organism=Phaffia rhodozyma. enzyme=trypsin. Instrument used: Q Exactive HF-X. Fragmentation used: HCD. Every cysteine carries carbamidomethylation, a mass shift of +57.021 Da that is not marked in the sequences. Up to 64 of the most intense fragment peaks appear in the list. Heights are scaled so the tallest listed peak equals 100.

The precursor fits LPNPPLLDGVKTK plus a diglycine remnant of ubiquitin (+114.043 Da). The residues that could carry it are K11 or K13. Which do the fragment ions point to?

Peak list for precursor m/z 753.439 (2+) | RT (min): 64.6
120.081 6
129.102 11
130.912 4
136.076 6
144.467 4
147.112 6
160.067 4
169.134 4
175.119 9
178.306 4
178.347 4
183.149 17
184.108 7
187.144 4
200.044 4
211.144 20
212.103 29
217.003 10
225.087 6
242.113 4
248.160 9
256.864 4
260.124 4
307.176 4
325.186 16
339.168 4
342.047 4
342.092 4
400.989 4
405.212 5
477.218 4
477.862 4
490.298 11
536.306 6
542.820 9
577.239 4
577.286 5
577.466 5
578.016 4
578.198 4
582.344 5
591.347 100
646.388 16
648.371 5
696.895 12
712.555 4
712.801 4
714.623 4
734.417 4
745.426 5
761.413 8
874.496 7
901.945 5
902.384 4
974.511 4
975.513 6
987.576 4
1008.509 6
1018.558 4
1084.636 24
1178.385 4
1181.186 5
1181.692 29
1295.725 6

ion(s): y1 at 147.112 and y2 at 248.160 | fits: K11 | does not fit: K13. LPNPPLLDGVK[GG]TK, modified at K11.

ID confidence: confident
Fragment annotation: y1-H2O = 129.102; y1 = 147.112; a2 = 183.149; internal-PN-CO = 184.108; b2 = 211.144; internal-PN = 212.103; y2 = 248.160; b3-H2O = 307.176; b3 = 325.186; b4-NH3 = 405.212; y3 = 490.298; internal-PPLLD = 536.306; y9(2+) = 542.820; y10-H2O(2+) = 582.344; y10(2+) = 591.347; y5 = 646.388; y11(2+) = 648.371; y12(2+) = 696.895; y6 = 761.413; y7 = 874.496; y8 = 987.576; y9 = 1084.636; y10 = 1181.692; y11 = 1295.725